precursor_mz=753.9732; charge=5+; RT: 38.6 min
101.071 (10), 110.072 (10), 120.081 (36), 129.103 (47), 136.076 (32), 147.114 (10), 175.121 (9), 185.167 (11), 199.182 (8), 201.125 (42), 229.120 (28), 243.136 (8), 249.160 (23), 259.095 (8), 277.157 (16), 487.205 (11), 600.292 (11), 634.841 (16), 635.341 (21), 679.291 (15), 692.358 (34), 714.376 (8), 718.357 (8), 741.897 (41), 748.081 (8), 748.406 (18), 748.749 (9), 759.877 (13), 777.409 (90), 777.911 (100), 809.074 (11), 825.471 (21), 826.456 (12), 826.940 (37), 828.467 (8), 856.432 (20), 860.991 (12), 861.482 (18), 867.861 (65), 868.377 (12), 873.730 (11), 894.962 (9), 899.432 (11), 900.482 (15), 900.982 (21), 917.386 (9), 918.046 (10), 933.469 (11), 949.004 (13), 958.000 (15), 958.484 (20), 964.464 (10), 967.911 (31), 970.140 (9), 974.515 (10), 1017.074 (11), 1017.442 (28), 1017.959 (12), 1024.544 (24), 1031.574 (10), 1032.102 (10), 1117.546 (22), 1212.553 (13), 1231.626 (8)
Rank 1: DLEELLQQTEGSGVDVYTHGEMLPAHYYPAFKK
Estimated confidence: uncertain
Annotation: y1 = 147.114; y15^2 = 894.962; y23^3 = 856.432; y24^3 = 899.432; b2 = 229.120; b4 = 487.205; b5 = 600.292; y1-H2O = 129.103; a2 = 201.125; immonium Q = 101.071; immonium H = 110.072; immonium F = 120.081; immonium Y = 136.076

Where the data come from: The sample comes from Acididesulfobacillus acetoxydans. Cells sonicated, proteins reduced, alkylated, captured by protein aggregation capture, trypsin digested, C8 cleanup; nanoLC EASY-nLC1000 C18 50 min gradient, Orbitrap Exploris 480 DDA, MaxQuant LFQ. Recorded for this sample: strain: DSM 29876; material: cells; medium: anoxic basal medium with glycerol and yeast extract; time: mid-exponential phase; treatment: nitrate as electron acceptor (20 mM nitrate). Cleaved with trypsin. Fragmentation by HCD; spectra measured on Orbitrap Exploris 480.